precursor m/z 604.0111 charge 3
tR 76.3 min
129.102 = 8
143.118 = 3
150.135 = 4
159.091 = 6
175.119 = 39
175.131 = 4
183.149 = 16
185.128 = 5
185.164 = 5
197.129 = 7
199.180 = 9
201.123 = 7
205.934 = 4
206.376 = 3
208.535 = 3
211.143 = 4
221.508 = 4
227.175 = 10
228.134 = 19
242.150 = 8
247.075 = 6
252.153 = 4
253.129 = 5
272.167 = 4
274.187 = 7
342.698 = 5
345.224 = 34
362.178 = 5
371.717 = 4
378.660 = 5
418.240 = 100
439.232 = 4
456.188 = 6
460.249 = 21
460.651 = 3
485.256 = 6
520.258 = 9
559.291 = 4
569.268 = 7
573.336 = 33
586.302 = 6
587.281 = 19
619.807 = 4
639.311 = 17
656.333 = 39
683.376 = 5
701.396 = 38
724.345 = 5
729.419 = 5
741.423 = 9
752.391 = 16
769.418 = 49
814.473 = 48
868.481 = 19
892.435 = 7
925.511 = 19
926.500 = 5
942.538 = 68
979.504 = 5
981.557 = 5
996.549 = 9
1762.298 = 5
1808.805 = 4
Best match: KNEIGNIVQLQLDGIR
Confidence in the match: very strong
Lower-ranked matches: none in contention
PTMs: none | Chemical formula: C78H136N24O25 | Precursor error: +0.3 ppm | Matched intensity: 58% | Source protein: ATPase AAA-2 domain protein (Pden_4012, A1B984) | Residues: 799-814 | Organism: Paracoccus denitrificans | Observed mass: 1809.011 Da | Order not fixed by the main ion series: K1-N6, G14-I15
Labelled peaks:
y1+	175.12
internal NI	228.13
internal QL	242.15
y3+	345.22
y4+	460.25
y5+	573.34
b6-NH3+	639.31
b6+	656.33
y6-H2O+	683.38
y6+	701.40
a7+	741.42
b7-NH3+	752.39
b7+	769.42
y7+	814.47
b8+	868.48
y8-NH3+	925.51
y8+	942.54
b9-NH3+	979.50
b9+	996.55

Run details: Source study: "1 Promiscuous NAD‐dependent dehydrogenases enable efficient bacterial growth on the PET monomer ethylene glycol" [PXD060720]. Sample: Paracoccus denitrificans SD1. The protease here was trypsin. Acquisition: HCD on Orbitrap Exploris 480.